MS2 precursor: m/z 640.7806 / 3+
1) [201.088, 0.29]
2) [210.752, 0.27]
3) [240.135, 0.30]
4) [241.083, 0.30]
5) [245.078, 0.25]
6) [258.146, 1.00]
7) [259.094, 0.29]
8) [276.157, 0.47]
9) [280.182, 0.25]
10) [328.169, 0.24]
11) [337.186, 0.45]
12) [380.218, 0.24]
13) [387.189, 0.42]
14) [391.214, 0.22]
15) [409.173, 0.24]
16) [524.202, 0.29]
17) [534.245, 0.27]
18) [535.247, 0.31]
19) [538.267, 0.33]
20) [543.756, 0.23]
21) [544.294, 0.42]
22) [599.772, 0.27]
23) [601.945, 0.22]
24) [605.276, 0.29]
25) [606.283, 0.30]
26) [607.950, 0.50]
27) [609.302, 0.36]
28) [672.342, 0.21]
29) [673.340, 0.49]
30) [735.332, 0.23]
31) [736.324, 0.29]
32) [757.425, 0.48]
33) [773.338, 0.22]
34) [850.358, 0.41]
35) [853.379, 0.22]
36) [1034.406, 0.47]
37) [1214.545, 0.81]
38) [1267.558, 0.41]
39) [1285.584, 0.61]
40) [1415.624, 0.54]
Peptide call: unassigned
Observed mass: 1919.320 Da

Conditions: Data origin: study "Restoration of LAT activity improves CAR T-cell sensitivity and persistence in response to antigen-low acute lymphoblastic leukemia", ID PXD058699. Organism of origin: Homo sapiens. The digesting enzyme was trypsin. Which instrument? Q Exactive HF-X. Fragment m/z values are singly charged equivalents where a charge could be assigned, and as recorded otherwise.